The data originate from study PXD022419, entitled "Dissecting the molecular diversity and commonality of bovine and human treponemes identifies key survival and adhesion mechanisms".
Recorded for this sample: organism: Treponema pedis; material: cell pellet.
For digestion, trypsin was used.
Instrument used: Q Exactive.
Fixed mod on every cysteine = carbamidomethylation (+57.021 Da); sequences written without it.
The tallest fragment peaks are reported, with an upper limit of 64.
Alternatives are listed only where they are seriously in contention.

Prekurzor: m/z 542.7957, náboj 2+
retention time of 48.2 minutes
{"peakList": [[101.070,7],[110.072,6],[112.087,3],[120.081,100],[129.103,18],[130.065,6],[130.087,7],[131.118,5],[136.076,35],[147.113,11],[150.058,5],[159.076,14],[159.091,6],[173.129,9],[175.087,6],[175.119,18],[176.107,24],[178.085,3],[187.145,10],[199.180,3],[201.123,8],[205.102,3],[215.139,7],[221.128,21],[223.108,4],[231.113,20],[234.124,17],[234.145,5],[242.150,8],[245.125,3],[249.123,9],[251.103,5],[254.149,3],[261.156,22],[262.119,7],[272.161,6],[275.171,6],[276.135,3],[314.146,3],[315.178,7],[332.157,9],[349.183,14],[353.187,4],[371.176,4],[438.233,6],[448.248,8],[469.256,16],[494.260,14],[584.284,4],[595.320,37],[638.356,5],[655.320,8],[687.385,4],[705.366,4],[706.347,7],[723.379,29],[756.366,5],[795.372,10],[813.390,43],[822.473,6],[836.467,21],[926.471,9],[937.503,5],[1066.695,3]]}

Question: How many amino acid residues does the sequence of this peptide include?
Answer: 9 residues.

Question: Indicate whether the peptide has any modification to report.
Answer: None to report.

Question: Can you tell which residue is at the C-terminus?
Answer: That is arginine (R).

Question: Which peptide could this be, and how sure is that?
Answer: FTLQFVSSR 0.99

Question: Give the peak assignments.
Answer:
- immonium F, 120.081
- y(5), 595.320
- y(6), 723.379
- y(7), 836.467
- a(2), 221.128
- b(2)-H2O, 231.113
- y(1), 175.119
- y(8)++, 469.256
- y(3), 349.183
- internal TL-CO, 187.145
- b(2), 249.123
- y(3)-NH3, 332.157
- y(4), 448.248
- internal LQ, 242.150
- y(6)-NH3, 706.347
- internal TL, 215.139
- immonium Q, 101.070
- y(8), 937.503
- y(6)-H2O++, 353.187
- y(6)-H2O, 705.366
- internal QF, 276.135
- immonium R-NH3, 112.087
- y(2)-NH3, 245.125
Another precursor seems to contribute: SALGTADFFR/2 at m/z 542.78, with b(2) 159.076, b(3) 272.161, y(4) 584.284, y(5) 655.320, y(6) 756.366, y(7) 813.390, y(8) 926.471